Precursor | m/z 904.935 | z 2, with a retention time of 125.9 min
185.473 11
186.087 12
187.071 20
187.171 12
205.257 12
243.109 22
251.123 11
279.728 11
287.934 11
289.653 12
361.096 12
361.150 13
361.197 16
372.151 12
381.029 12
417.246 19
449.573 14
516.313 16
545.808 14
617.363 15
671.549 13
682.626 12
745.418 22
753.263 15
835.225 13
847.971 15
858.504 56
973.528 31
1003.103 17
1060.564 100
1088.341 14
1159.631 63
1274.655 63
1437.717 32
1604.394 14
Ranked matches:
  ADGQYDVSDIQTVLER (confidence 0.99)
Mods: none
Calculated mass: 1807.8588 Da
Matched intensity: 61%
Bond coverage: 11 of 15
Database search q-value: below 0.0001
Species: Chlorobaculum tepidum
Precursor neutral mass: 1807.855 Da
Order not fixed by the main ion series: A1-D2, G3-Q4, L14-R16
Fragment ions: int GQ (186.09); b2 (187.07); b4 (372.15); y3 (417.25); y4 (516.31); y5 (617.36); y6 (745.42); y7 (858.50); y8 (973.53); y9 (1060.56); y10 (1159.63); y11 (1274.66); y12 (1437.72)

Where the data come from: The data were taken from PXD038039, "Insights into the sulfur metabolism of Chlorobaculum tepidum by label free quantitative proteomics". The sample derives from Chlorobaculum tepidum TLS. The sample: material: whole cell lysate; time: 40 hours post incubation. Cleaved with trypsin. Fragment ions were generated by HCD.